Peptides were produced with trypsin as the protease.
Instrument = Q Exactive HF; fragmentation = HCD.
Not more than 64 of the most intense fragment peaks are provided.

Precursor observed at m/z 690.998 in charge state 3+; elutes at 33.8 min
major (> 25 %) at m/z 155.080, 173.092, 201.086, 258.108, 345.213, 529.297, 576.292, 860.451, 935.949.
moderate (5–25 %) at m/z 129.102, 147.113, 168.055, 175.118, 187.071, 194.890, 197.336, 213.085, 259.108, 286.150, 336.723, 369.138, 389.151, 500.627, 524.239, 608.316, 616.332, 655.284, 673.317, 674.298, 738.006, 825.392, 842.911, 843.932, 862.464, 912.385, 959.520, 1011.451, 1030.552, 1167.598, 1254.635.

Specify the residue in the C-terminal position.
It is lysine (K).

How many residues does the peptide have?
Residues: 20.

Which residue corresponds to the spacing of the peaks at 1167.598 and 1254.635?
The observed gap, 87.037, agrees with the residue mass of serine (S), 87.032.

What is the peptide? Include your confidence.
1) AEGEAMDLSHAVPFSPSPTK (confidence 0.99)

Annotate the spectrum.
- 860.45: y8
- 173.09: a2
- 201.09: b2
- 258.11: b3
- 529.30: y5
- 935.95: y18^2
- 345.21: y3
- 959.52: y9
- 1254.64: y12
- 187.07: int. EG
- 1030.55: y10
- 1167.60: y11
- 147.11: y1
- 616.33: y6
- 369.14: b4-18
- 842.91: y16^2
- 389.15: int. GEAM
- 129.10: y1-18

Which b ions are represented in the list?
b2 and b3.

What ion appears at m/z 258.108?
The signal at m/z 258.108 corresponds to b3, namely the first 3 residues (AEG), charge 1+.